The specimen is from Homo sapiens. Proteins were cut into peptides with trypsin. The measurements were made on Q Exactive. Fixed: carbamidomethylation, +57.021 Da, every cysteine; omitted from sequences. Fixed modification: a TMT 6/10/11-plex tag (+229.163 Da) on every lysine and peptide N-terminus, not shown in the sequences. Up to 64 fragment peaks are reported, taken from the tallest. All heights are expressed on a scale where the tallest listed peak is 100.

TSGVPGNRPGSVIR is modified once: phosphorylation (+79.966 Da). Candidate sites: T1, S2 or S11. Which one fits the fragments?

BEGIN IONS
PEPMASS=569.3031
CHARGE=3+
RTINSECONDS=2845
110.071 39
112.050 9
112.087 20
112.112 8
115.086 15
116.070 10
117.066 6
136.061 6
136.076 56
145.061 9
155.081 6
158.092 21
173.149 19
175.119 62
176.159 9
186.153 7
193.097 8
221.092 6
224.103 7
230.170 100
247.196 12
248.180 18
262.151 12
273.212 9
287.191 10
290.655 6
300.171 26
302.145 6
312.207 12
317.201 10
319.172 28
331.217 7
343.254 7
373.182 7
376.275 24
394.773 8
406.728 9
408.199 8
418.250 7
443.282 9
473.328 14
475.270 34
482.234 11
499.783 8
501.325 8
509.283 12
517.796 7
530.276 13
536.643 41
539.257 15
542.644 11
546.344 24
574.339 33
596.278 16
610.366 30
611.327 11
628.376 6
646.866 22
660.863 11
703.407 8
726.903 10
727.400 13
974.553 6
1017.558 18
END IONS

The site is S11: TSGVPGNRPGS[Phospho]VIR. It is S11, and not S2, that fits b3 at 475.270, b8++ at 499.783 and b4 at 574.339. Localization to S11 is in line with b3 at 475.270, b8++ at 499.783 and b4 at 574.339; localization to T1 is not.

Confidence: confident
Annotation: 175.119 -> y1 +R; 331.217 -> b1 +T; 418.250 -> b2 +S; 475.270 -> b3 +G; 574.339 -> b4 +V; 499.783 -> b8++; 158.092 -> y1-NH3; 610.366 -> y6-H3PO4; 517.796 -> y10-H3PO4++; 611.327 -> b11-H3PO4++; 660.863 -> b12-H3PO4++; 546.344 -> a4; 536.643 -> parent-H3PO4+++; 112.087 -> imm. R-NH3; 230.170 -> whole tag